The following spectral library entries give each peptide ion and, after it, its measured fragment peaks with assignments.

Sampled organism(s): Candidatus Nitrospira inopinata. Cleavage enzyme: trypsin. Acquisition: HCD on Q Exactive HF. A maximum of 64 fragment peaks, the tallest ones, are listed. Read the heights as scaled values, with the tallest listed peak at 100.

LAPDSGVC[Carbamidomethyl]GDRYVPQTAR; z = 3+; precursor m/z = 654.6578
136.076,4 (immonium Y)
141.103,4
142.033,4
157.134,14 (a2)
160.043,10
172.072,3
175.119,15 (y1)
176.020,3
178.054,51
185.093,16 (internal PD-CO)
185.129,8 (b2)
210.026,20
213.088,19 (internal PD)
213.124,2
226.119,2 (internal PQ)
233.042,3
242.150,2
250.145,3
251.053,8
267.110,4
269.161,2
272.172,4
286.662,2 (y5^2)
297.157,3
300.120,5 (internal PDS)
339.130,2
383.205,3
383.715,3
385.038,3
428.215,4
456.211,2 (internal PDSGV)
495.779,15 (y8^2)
554.232,2
555.291,4 (y5-NH3)
572.317,20 (y5)
581.804,7 (y10^2)
587.279,7
593.283,24 (y16^3)
612.385,7
661.818,18 (y11^2)
711.352,7 (y12^2)
723.417,6
739.864,22 (y13^2)
749.393,3
751.323,5
766.423,13
768.401,3
774.374,4 (y14-H2O^2)
783.380,100 (y14^2)
829.437,2
831.889,8 (y15-H2O^2)
832.387,8 (y15-NH3^2)
834.451,4 (y7)
840.893,82 (y15^2)
846.471,4
850.393,2 (b16-NH3^2)
880.911,3 (y16-NH3^2)
889.420,53 (y16^2)
924.939,5 (y17^2)
936.492,4
1030.517,3
1108.494,2
1109.476,2
1206.524,3
Conf.: 99%

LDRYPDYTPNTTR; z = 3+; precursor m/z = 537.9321
116.071,5
120.081,52
127.087,5
129.103,7
131.046,8
136.076,43 (immonium Y)
153.078,4
159.040,5
160.043,6
175.119,21 (y1)
176.020,4
181.073,5
210.026,5
212.041,25
212.103,5 (internal PN)
213.088,5 (internal PD)
235.108,21
236.042,19
286.146,6 (y5-NH3^2)
294.659,27 (y5^2)
309.041,4
310.024,12
327.051,5
377.215,9 (y3)
380.685,6 (b6^2)
385.221,7 (b3)
448.220,12
474.233,6 (y4-NH3)
491.259,23 (y4)
494.937,5
503.596,8
509.272,6
512.257,6
517.931,4
524.292,5
531.928,5 (parent-H2O^3)
532.260,7 (parent-NH3^3)
540.290,5
548.285,7 (b4)
559.809,7
571.285,8 (y5-NH3)
572.297,4
572.798,8
581.314,9
588.311,100 (y5)
594.301,4
607.248,10
610.332,10
623.322,8
631.337,4
631.836,14
644.825,7
646.829,4
647.279,9
653.339,6
689.359,7 (y6)
704.300,5
705.370,4
758.445,4
760.364,49 (b6)
861.409,5
923.427,18 (b7)
996.481,5 (a8)
1024.475,4 (b8)
Conf.: 99%

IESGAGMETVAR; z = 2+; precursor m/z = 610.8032
86.097,75 (immonium L/I)
102.056,7 (immonium E)
108.716,3
110.072,7
112.087,4 (immonium R-NH3)
115.087,3
116.071,3
120.081,7
127.087,3
129.103,5
145.061,6 (internal SG)
158.093,5 (y1-NH3)
163.087,3
171.077,3
175.119,32 (y1)
178.054,7
197.129,2
199.987,4
200.115,3
210.026,10
215.139,56 (a2)
216.099,4 (internal SGA)
217.083,3 (internal ES)
243.134,35 (b2)
246.156,5 (y2)
254.045,4
299.136,3
312.169,6
327.131,3
329.194,100
330.167,3 (b3)
345.142,3 (internal ESGA)
345.225,3 (y3)
384.151,3
386.196,3
418.221,2
446.273,11 (y4)
480.732,3 (y10-H2O^2)
569.786,3
575.316,16 (y5)
578.299,5
588.794,6
588.847,13
589.313,6
593.275,3
601.785,5
601.836,6
602.310,24
690.810,3
706.357,9 (y6)
734.325,3
763.378,38 (y7)
811.399,3
819.415,3
821.355,5
834.415,12 (y8)
848.391,11
874.370,7
891.392,43
908.446,5
960.457,4 (y10-H2O)
978.469,87 (y10)
1089.499,5 (y11-H2O)
1107.511,14 (y11)
Conf.: 99%